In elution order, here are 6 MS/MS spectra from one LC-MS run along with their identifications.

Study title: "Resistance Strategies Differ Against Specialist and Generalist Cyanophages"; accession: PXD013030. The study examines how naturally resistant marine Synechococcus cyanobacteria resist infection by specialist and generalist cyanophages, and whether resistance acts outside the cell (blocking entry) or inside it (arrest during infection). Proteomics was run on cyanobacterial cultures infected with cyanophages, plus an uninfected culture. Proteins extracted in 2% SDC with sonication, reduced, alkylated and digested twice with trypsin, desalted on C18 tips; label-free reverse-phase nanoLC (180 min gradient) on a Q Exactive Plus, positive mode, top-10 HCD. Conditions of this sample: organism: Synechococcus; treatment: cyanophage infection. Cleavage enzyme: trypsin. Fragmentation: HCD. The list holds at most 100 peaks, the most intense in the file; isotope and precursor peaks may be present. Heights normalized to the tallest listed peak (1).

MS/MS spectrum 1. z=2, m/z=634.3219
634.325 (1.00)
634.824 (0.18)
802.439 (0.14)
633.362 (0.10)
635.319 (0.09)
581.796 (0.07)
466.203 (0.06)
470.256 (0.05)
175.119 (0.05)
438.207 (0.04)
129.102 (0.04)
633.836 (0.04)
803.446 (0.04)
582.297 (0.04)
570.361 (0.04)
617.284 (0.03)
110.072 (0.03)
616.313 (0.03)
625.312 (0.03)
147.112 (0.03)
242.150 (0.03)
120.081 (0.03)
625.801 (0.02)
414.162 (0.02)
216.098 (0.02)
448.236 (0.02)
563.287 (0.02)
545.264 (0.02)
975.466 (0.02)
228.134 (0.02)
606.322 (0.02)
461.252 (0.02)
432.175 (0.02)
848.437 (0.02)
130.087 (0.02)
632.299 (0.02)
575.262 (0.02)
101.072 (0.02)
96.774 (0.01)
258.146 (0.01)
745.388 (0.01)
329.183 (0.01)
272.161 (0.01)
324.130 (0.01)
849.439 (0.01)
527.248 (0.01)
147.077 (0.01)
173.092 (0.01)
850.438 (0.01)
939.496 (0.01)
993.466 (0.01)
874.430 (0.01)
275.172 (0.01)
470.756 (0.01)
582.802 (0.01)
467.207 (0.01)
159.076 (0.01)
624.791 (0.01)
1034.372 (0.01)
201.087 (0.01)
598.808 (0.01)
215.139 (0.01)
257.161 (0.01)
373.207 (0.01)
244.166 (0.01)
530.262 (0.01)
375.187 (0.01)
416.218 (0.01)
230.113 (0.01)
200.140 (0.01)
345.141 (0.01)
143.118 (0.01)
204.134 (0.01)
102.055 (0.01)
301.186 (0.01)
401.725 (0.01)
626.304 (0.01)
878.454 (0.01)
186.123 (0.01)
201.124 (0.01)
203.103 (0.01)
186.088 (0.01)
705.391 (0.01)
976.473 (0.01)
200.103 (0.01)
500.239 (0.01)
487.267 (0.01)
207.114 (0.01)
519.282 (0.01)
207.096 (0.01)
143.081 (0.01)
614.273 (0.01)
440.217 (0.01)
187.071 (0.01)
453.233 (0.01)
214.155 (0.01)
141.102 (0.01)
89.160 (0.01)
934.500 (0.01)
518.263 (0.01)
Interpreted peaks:
m/z 175.12: y1
m/z 519.28: y5
m/z 606.32: y6
m/z 705.39: y7
m/z 802.44: y8
m/z 401.73: y8 2+
m/z 939.50: y9
m/z 470.26: y9 2+
m/z 563.29: y11 2+
m/z 598.81: y12 2+
m/z 143.08: b2
m/z 200.10: b3
m/z 466.20: b5
m/z 375.19: b8 2+
m/z 453.23: b10 2+
m/z 461.25: y9-H2O 2+
m/z 438.21: a5
m/z 625.31: prec-H2O 2+
m/z 625.80: prec-NH3 2+
m/z 634.33: prec 2+
m/z 324.13: internal GEH
m/z 102.06: imm. E
m/z 110.07: imm. H
m/z 467.21: b5 iso1
m/z 470.76: y9 2+ iso1
m/z 626.30: prec-NH3 2+ iso1
m/z 634.82: prec 2+ iso1
m/z 803.45: y8 iso1
Likeliest peptide: AAGEHPVSGVSTR - 99%
Formula: C52H86N18O19
Bond coverage: 10 of 12
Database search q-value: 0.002
Measured neutral mass: 1266.629 Da
Order not shown by the fragments: G9-V10, S11-T12

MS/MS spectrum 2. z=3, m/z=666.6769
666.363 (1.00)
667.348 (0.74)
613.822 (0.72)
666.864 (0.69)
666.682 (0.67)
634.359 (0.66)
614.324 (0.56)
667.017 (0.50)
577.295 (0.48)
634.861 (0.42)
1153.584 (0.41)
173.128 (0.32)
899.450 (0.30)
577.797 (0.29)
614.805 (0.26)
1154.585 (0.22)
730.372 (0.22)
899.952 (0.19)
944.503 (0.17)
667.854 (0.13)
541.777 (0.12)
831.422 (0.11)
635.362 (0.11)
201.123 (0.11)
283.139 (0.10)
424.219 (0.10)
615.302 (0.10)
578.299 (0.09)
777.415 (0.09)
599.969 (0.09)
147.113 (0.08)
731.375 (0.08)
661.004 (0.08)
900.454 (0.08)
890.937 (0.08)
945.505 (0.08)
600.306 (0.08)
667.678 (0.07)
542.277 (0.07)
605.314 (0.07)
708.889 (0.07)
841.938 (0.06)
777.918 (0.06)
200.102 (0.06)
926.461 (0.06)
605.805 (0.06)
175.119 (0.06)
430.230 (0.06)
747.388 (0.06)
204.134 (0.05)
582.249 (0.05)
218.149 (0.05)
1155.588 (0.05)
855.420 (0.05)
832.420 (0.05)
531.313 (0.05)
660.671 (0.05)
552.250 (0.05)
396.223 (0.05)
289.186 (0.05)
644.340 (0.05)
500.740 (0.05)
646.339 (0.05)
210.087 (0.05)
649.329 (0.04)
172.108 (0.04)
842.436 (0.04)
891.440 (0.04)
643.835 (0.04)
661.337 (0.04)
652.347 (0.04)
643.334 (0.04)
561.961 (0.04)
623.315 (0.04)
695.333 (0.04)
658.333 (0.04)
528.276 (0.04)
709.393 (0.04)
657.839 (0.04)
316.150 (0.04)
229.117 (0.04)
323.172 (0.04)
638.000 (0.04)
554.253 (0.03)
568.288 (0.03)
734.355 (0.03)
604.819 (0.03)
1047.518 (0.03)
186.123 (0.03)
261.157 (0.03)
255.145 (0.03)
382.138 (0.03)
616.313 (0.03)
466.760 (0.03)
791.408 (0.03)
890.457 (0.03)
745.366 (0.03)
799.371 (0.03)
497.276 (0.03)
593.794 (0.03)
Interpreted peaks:
m/z 147.11: y1
m/z 218.15: y2
m/z 289.19: y3
m/z 531.31: y5
m/z 646.34: y6
m/z 747.39: y7
m/z 466.76: y8 2+
m/z 1047.52: y9
m/z 652.35: y11 2+
m/z 708.89: y12 2+
m/z 777.42: y13 2+
m/z 841.94: y14 2+
m/z 899.45: y15 2+
m/z 599.97: y15 3+
m/z 201.12: b2
m/z 316.15: b3
m/z 582.25: b5
m/z 695.33: b6
m/z 734.36: b12 2+
m/z 855.42: b14 2+
m/z 890.94: b15 2+
m/z 926.46: b16 2+
m/z 643.33: y11-H2O 2+
m/z 643.84: y11-NH3 2+
m/z 890.46: y15-H2O 2+
m/z 173.13: a2
m/z 554.25: a5
m/z 660.67: prec-H2O 3+
m/z 661.00: prec-NH3 3+
m/z 382.14: internal DEH
m/z 600.31: y15 3+ iso1
m/z 644.34: y11-NH3 2+ iso1
m/z 661.34: prec-NH3 3+ iso1
m/z 709.39: y12 2+ iso1
m/z 777.92: y13 2+ iso1
m/z 842.44: y14 2+ iso1
m/z 891.44: b15 2+ iso1
m/z 899.95: y15 2+ iso1
m/z 900.45: y15 2+ iso2
Likeliest peptide: SIDEHIQKDK[+57.0215]TDIEAAK - 85%
Formula: C84H140N24O32
Bond coverage: 13 of 16
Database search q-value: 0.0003
Measured neutral mass: 1997.009 Da
Order not shown by the fragments: S1-I2, Q7-K8, I13-E14

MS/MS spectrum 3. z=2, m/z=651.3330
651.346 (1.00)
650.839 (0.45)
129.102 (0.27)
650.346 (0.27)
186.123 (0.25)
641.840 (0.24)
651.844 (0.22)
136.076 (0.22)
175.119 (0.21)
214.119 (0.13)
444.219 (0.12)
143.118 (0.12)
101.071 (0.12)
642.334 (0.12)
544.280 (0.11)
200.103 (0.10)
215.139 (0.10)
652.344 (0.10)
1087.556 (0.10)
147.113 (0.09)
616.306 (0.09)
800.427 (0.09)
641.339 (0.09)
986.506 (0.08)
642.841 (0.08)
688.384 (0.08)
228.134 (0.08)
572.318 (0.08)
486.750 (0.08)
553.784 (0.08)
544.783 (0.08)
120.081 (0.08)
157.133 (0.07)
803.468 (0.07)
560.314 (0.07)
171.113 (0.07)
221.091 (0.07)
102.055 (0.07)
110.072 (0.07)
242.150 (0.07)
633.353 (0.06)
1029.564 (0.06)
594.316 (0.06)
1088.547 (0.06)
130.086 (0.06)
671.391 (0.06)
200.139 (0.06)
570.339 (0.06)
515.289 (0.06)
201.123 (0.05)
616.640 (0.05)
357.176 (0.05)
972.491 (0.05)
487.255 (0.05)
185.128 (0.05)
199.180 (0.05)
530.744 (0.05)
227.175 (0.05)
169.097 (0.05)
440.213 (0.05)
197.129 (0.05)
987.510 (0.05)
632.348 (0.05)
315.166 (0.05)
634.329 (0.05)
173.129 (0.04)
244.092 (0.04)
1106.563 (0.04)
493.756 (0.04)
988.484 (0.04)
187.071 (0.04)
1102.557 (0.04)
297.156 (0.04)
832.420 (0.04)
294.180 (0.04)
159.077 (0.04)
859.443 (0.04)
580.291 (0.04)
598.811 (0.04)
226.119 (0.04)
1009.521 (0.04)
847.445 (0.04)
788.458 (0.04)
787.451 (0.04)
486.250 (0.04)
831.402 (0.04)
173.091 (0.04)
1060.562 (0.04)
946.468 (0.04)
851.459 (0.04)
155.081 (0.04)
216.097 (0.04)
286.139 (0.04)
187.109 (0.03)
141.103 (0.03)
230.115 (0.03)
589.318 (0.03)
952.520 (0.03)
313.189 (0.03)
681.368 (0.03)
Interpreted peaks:
m/z 175.12: y1
m/z 444.22: y4
m/z 572.32: y5
m/z 800.43: y7
m/z 986.51: y8
m/z 493.76: y8 2+
m/z 1087.56: y9
m/z 544.28: y9 2+
m/z 214.12: b2
m/z 315.17: b3
m/z 297.16: b3-H2O
m/z 186.12: a2
m/z 650.84: prec 2+
m/z 102.06: imm. E
m/z 544.78: y9 2+ iso1
m/z 651.35: prec 2+ iso1
m/z 651.84: prec 2+ iso2
m/z 652.34: prec 2+ iso3
m/z 987.51: y8 iso1
Likeliest peptide: NVTWEVKPGDR via the M+1 peak - 90%
Formula: C57H89N17O18
Bond coverage: 6 of 10
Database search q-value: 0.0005
Measured neutral mass: 1300.651 Da (M+1 peak)
Order not shown by the fragments: N1-V2, E5-V6, P8-D10

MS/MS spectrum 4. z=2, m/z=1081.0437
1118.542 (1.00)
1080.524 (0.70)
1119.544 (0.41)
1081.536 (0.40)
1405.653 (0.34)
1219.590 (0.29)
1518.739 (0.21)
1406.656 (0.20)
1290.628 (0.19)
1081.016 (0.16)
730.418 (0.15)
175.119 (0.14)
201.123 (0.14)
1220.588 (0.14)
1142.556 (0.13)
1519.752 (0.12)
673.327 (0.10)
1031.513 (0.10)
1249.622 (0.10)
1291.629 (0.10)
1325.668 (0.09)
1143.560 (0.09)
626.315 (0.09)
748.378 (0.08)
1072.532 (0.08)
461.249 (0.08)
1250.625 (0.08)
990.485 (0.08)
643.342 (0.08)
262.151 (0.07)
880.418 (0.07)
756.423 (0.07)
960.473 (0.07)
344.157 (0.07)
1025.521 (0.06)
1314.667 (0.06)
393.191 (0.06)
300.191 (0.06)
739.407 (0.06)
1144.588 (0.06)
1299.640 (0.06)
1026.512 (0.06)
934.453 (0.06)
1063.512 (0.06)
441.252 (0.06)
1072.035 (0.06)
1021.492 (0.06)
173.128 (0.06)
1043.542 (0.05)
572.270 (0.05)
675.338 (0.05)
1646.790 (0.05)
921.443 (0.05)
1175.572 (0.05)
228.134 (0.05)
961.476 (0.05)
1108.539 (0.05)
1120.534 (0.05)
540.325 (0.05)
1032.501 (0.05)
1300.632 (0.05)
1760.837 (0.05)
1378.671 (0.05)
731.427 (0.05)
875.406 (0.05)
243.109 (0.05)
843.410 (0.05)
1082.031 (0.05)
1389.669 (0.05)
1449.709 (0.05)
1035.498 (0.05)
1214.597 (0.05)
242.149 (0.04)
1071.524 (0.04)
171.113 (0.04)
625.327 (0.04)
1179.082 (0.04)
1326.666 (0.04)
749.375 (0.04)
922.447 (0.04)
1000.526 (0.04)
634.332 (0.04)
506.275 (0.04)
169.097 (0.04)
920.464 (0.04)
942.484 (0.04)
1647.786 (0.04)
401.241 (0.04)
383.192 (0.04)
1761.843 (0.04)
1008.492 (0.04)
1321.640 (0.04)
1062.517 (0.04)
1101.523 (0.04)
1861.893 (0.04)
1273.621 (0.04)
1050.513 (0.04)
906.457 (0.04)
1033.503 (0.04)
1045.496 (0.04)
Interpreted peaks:
m/z 175.12: y1
m/z 262.15: y2
m/z 393.19: y3
m/z 506.28: y4
m/z 634.33: y5
m/z 748.38: y6
m/z 934.45: y7
m/z 1021.49: y8
m/z 1118.54: y9
m/z 1219.59: y10
m/z 1290.63: y11
m/z 1405.65: y12
m/z 1518.74: y13
m/z 1646.79: y14
m/z 1760.84: y15
m/z 1861.89: y16
m/z 201.12: b2
m/z 300.19: b3
m/z 401.24: b4
m/z 643.34: b6
m/z 756.42: b7
m/z 942.48: b9
m/z 1043.54: b10
m/z 1101.52: y9-NH3
m/z 625.33: b6-H2O
m/z 626.32: b6-NH3
m/z 739.41: b7-NH3
m/z 1025.52: b10-H2O
m/z 173.13: a2
m/z 242.15: internal QL
m/z 243.11: internal NQ
m/z 344.16: internal TNQ
m/z 749.38: y6 iso1
m/z 1119.54: y9 iso1
m/z 1220.59: y10 iso1
m/z 1291.63: y11 iso1
m/z 1406.66: y12 iso1
m/z 1519.75: y13 iso1
m/z 1647.79: y14 iso1
m/z 1761.84: y15 iso1
Likeliest peptide: SLVTNQLDATPSWNQLMSR - 99%
Formula: C92H149N27O31S
Bond coverage: 17 of 18
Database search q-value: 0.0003
Measured neutral mass: 2160.073 Da
Order not shown by the fragments: S1-L2

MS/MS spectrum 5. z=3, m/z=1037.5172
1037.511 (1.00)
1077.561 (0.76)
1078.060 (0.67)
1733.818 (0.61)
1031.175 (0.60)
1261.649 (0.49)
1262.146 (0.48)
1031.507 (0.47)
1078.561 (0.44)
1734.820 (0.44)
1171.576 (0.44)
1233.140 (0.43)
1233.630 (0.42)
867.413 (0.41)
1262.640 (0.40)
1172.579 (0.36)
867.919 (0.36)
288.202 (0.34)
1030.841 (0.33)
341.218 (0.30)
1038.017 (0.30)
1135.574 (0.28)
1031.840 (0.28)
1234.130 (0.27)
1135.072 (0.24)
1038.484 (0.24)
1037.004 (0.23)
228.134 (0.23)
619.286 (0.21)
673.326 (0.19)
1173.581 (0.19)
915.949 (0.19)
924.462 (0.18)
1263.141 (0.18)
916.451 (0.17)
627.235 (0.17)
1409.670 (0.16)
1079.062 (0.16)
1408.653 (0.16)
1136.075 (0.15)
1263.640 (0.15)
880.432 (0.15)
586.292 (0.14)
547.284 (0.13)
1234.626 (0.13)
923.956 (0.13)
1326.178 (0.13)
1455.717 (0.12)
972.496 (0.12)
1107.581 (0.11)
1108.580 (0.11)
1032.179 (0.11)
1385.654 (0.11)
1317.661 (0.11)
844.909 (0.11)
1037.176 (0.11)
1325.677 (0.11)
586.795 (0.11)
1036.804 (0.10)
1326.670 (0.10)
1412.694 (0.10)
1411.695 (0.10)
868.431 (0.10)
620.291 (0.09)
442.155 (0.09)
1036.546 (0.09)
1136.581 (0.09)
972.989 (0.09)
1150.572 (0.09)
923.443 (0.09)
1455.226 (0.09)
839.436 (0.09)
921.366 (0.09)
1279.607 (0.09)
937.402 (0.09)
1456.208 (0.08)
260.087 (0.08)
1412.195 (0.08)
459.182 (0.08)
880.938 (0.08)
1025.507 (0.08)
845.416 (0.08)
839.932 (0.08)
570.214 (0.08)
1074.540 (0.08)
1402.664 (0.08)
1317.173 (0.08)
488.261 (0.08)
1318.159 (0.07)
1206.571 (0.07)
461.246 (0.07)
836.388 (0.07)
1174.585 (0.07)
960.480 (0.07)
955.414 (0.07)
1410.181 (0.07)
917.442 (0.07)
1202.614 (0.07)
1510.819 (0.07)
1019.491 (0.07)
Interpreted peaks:
m/z 288.20: y2
m/z 547.28: y5
m/z 844.91: y15 2+
m/z 880.43: y16 2+
m/z 915.95: y17 2+
m/z 972.50: y18 2+
m/z 1077.56: y20 2+
m/z 1135.07: y21 2+
m/z 1233.14: y23 2+
m/z 1261.65: y24 2+
m/z 1325.68: y25 2+
m/z 1411.70: y27 2+
m/z 1455.23: y28 2+
m/z 459.18: b5
m/z 955.41: b10
m/z 836.39: y15-NH3 2+
m/z 1317.17: y25-NH3 2+
m/z 442.16: b5-NH3
m/z 570.21: b6-NH3
m/z 627.24: b7-NH3
m/z 937.40: b10-H2O
m/z 1733.82: b18-NH3
m/z 1402.66: b28-NH3 2+
m/z 1030.84: prec-H2O 3+
m/z 260.09: internal SGD
m/z 845.42: y15 2+ iso1
m/z 880.94: y16 2+ iso1
m/z 916.45: y17 2+ iso1
m/z 972.99: y18 2+ iso1
m/z 1031.18: prec-H2O 3+ iso1
m/z 1031.51: prec-H2O 3+ iso2
m/z 1031.84: prec-H2O 3+ iso3
m/z 1078.06: y20 2+ iso1
m/z 1078.56: y20 2+ iso2
m/z 1079.06: y20 2+ iso3
m/z 1135.57: y21 2+ iso1
m/z 1136.08: y21 2+ iso2
m/z 1136.58: y21 2+ iso3
m/z 1233.63: y23 2+ iso1
m/z 1234.13: y23 2+ iso2
m/z 1234.63: y23 2+ iso3
m/z 1262.15: y24 2+ iso1
m/z 1262.64: y24 2+ iso2
m/z 1263.14: y24 2+ iso3
m/z 1326.18: y25 2+ iso1
m/z 1326.67: y25 2+ iso2
m/z 1412.20: y27 2+ iso1
m/z 1412.69: y27 2+ iso2
m/z 1455.72: y28 2+ iso1
m/z 1456.21: y28 2+ iso2
m/z 1734.82: b18-NH3 iso1
Likeliest peptide: QASGDQGPVDPLLAAGSWRPC[+57.0215]VLADSGDIR via the M+2 peak - 90%
Formula: C132H210N40O45S
Bond coverage: 13 of 29
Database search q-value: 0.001
Measured neutral mass: 3109.530 Da (M+2 peak)
Order not shown by the fragments: Q1-A2, G4-D5, P8-V9, P11-L12, G16-D25, S26-D28, I29-R30

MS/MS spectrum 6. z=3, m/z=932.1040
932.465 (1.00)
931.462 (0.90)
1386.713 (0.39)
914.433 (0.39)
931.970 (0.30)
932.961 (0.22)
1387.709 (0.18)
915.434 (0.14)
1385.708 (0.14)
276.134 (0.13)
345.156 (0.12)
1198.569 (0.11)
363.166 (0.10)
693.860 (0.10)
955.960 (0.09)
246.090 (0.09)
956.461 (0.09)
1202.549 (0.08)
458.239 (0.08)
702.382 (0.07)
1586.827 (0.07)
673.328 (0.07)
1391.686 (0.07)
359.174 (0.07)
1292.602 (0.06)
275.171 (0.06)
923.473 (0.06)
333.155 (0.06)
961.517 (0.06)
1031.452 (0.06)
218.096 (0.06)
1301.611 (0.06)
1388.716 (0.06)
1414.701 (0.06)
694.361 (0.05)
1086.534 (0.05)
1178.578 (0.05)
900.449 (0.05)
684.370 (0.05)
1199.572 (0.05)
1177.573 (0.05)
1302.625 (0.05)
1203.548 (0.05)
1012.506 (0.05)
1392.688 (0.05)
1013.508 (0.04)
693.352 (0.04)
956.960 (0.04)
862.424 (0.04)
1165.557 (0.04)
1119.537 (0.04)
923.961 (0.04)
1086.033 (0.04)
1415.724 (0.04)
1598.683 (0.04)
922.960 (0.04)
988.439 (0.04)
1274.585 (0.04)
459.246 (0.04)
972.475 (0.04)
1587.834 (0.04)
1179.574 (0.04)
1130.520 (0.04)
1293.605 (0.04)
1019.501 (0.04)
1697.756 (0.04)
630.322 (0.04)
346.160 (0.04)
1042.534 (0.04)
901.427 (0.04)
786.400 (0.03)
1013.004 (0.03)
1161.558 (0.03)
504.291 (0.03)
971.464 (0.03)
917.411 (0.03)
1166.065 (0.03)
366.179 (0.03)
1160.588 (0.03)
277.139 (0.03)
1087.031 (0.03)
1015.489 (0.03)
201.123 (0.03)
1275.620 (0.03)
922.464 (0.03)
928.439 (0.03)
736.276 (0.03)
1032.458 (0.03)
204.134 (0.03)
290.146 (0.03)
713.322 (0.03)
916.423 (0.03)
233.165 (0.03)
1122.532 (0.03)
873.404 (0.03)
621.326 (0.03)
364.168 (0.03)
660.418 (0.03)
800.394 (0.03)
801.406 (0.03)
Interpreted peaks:
m/z 204.13: y3 2+
m/z 660.42: y6
m/z 1019.50: y9
m/z 1177.57: y11
m/z 1292.60: y12
m/z 1391.69: y13
m/z 630.32: b6
m/z 873.40: b8
m/z 988.44: b9
m/z 1274.59: y12-H2O
m/z 1598.68: b15-H2O
m/z 1178.58: y11 iso1
m/z 1179.57: y11 iso2
m/z 1293.61: y12 iso1
m/z 1392.69: y13 iso1
Likeliest peptide: ALETSQGWDPM[+15.9949]AVVDGTDEDGPVFLK via the M+1 peak - 85%; else ALETSQGWDP[+15.9949]MAVVDGTDEDGPVFLK via the M+1 peak - 5%
The site of the modification is ambiguous.
Formula: C122H185N29O44S
Bond coverage: 9 of 25
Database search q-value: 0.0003
Measured neutral mass: 2793.290 Da (M+1 peak)
Order not shown by the fragments: A1-Q6, G7-W8, P10-V13, G16-T17, D18-D20, G21-V23, F24-K26